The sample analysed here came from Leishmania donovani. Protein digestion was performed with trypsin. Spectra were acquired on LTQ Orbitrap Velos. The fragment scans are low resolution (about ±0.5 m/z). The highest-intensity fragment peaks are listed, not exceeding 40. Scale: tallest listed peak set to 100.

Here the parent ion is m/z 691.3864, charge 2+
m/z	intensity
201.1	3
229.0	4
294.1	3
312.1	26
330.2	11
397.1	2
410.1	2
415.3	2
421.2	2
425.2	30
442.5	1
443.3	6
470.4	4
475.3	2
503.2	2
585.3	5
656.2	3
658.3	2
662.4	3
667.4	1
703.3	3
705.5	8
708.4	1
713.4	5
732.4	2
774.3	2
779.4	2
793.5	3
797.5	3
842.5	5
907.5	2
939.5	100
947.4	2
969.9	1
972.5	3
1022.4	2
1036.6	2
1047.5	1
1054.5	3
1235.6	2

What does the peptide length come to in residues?
It contains 13 residues.

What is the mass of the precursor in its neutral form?
1380.758 Da [(m/z − 1.00728) × 2].

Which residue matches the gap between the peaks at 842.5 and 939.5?
The two peaks differ by 97.0; this matches proline (P), residue mass 97.1.

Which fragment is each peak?
585.3	y5
713.4	y7 +GA
842.5	y8 +E
939.5	y9 +P
229.0	b2 +DI
330.2	b3 +T
443.3	b4 +L
797.5	b8
1235.6	b12
312.1	b3-H2O
425.2	b4-H2O
708.4	b7-H2O
201.1	a2
415.3	a4

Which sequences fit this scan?
DITLPEGAPVIEK (very strong, 99%)

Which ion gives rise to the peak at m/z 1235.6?
The identity of the m/z 1235.6 peak is b12: the first 12 residues (DITLPEGAPVIE), charge 1+.

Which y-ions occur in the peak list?
y5, y7, y8 and y9.

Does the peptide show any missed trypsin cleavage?
Zero.

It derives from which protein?
Mitochondrial associated ribonuclease, putative (LDBPK_080330, A0A3S5H642), residues 83 to 95 (not unique: other genes encoding it, 2).